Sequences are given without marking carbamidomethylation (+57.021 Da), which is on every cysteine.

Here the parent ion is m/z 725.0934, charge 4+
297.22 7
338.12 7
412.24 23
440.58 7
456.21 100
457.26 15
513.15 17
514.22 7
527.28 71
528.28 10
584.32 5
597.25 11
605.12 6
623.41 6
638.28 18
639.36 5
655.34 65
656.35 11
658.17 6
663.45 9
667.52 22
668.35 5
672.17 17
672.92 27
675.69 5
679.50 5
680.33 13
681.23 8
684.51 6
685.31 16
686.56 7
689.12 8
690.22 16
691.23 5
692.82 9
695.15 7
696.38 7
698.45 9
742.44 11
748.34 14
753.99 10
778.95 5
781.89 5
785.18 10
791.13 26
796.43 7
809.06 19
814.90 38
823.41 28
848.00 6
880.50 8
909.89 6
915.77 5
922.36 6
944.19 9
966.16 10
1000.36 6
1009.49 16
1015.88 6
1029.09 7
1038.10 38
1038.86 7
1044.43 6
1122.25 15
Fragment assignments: none
Peptide call: unknown
Measured neutral mass: 2896.344 Da

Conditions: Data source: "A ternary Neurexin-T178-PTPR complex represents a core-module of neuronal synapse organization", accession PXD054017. Species listed for the study: Mus musculus and Rattus norvegicus. The sample: material: brain membrane fraction; treatment: affinity purification with anti-NRX1A; method: Orbitrap Elite, CID top10. The digesting enzyme was trypsin. Fragment masses are of low resolution, good to about 0.5 m/z.